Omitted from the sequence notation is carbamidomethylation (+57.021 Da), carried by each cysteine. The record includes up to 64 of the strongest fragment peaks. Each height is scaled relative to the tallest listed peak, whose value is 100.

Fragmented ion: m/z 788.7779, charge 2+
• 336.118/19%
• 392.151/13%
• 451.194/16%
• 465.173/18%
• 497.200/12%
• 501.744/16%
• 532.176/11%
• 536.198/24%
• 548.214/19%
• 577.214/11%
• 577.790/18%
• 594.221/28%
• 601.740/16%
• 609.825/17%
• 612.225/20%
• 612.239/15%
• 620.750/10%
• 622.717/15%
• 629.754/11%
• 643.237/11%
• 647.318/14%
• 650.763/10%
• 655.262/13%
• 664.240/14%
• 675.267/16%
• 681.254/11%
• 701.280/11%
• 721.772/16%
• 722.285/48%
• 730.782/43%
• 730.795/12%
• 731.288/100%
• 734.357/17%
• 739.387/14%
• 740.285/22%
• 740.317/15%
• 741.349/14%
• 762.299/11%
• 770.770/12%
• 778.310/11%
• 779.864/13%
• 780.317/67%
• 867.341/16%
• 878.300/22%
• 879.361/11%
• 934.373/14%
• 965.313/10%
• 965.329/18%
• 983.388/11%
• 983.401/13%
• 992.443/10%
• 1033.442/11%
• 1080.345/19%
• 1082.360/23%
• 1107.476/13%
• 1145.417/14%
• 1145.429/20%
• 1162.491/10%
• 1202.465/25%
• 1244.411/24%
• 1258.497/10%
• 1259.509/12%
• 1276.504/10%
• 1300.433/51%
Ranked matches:
1. EFGYDS[Phospho]PHDLDSD (confidence 50%)
2. EFGYDSPHDLDS[Phospho]D (confidence 50%)
The doubt is over which residue is modified.
Organism: Homo sapiens
Measured neutral mass: 1575.541 Da
Annotation under the best match: int. GYD = 336.12; b4+ = 497.20; b5-H2O+ = 594.22; y11-H3PO4++ = 601.74; b5+ = 612.23; b11-H3PO4++ = 629.75; y12-H3PO4++ = 675.27; b6-H3PO4+ = 681.25; y6+ = 701.28; b7-H3PO4+ = 778.31; y7-H2O+ = 780.32; y8-H3PO4+ = 867.34; y8+ = 965.33; y9+ = 1080.35; y10-H3PO4+ = 1145.43; y11-H3PO4+ = 1202.47; b11-H3PO4+ = 1258.50; b11-H3PO4+ isotope = 1259.51; y11+ = 1300.43

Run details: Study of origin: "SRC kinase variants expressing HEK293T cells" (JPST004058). The material is from Homo sapiens. Recorded for this sample: strain: HEK293T; material: cell lysate; extract: TiO2 phosphopeptide enrichment. Peptides were produced with trypsin as the protease.